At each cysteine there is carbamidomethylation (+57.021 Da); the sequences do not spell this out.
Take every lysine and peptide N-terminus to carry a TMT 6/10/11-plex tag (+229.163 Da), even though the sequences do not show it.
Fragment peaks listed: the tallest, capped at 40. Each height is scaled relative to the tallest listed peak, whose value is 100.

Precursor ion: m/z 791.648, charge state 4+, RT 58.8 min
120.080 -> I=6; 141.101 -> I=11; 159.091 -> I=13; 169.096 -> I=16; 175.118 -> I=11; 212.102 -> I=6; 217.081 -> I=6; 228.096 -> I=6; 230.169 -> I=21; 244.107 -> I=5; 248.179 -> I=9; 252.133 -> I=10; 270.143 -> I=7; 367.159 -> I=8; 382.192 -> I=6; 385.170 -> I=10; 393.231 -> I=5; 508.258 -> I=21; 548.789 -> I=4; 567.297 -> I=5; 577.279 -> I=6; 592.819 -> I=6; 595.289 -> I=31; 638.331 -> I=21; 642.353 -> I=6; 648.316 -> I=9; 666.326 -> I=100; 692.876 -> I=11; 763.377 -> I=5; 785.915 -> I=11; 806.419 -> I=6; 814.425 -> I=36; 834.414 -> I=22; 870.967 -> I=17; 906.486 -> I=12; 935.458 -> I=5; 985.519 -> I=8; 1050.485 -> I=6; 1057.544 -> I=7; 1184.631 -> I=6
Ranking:
* YDSAPATDGSGTALGWTVAW[Trp->Kynurenin]KNNYR [probable, 85%]
Modifications: oxidation to kynurenine on W20
Calculated monoisotopic mass: 3162.5776 Da
Intensity explained: 92%
From protein: Streptavidin (P22629)
Organism: Streptomyces avidinii
Order taken from the database: G9-S10, G11-T12, A19-Y24
Marked peaks:
mz,ion
141.10,int AP-CO
159.09,imm. W
169.10,int AP
175.12,y1
217.08,int TD
230.17,intact tag
244.11,int GW
252.13,int PAT-H2O
270.14,int PAT
385.17,int PATD
393.23,b1
508.26,b2
548.79,y6-NH3++
567.30,a3
577.28,b3-H2O
592.82,y7++
595.29,b3
638.33,a4
642.35,y8++
648.32,b4-H2O
666.33,b4
692.88,y9++
763.38,b5
785.92,y10++
806.42,a6
814.43,y11++
834.41,b6
870.97,y12++
906.49,y13++
935.46,b7
985.52,y15++
1050.49,b8
1057.54,y17++
1184.63,y7

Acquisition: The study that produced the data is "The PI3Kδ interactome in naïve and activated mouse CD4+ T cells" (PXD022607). The sample was sourced from Mus musculus. Recorded for this sample: material: CD4+ T cell blasts; extract: streptavidin affinity purification; mixed: p110δ-AviTag vs control pull-down, unstimulated vs TCR-stimulated. Proteolysis was carried out with trypsin. The peptide ions were fragmented by HCD; the mass spectrometer was Q Exactive Plus.